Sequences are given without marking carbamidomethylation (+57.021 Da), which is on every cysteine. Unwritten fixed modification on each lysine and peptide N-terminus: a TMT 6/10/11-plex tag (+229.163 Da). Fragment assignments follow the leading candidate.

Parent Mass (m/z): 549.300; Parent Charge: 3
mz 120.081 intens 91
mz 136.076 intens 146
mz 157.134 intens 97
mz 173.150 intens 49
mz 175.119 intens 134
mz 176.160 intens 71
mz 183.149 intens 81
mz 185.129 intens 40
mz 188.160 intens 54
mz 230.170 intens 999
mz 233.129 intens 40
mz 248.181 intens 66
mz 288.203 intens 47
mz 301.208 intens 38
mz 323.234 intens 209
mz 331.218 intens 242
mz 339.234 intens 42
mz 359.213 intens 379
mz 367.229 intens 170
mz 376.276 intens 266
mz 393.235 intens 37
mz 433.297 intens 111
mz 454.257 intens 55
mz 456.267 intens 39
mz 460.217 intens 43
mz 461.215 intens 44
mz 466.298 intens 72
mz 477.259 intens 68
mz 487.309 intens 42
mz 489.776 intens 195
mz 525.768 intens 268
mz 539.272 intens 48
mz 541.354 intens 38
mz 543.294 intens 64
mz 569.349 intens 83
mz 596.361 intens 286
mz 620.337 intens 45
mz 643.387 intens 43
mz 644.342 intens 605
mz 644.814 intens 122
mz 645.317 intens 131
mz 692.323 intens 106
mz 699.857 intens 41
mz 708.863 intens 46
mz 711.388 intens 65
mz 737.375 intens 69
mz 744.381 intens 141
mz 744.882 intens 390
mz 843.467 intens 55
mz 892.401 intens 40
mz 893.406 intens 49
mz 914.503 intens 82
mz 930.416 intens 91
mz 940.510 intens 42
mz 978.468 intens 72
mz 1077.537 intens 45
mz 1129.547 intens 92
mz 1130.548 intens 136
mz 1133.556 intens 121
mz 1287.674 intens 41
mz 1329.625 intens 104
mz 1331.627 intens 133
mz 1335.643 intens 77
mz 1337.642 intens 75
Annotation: [(136.076, "Y immonium"), (230.170, "whole tag"), (331.218, "a1"), (359.213, "b1"), (376.276, "y1"), (433.297, "y2"), (456.267, "b2"), (539.272, "y8 2+"), (541.354, "a3"), (543.294, "precursor-H2O 3+"), (569.349, "b3"), (596.361, "y3"), (644.342, "y10 2+"), (978.468, "y7"), (1077.537, "y8"), (1287.674, "y10")]
First choice: EPIVGSTDYGK and a sodium ion in place of a proton (+21.982 Da), position not fixed by the fragments
Chance of being right: 90%

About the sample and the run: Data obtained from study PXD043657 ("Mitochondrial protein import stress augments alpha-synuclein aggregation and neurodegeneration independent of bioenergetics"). The sample derives from Mus musculus. Experimental condition: material: spinal cord, Triton X-100 insoluble fraction; extract: 0.5% Triton X-100 insoluble fraction. Protein digestion was performed with trypsin. Run on Orbitrap Fusion Lumos.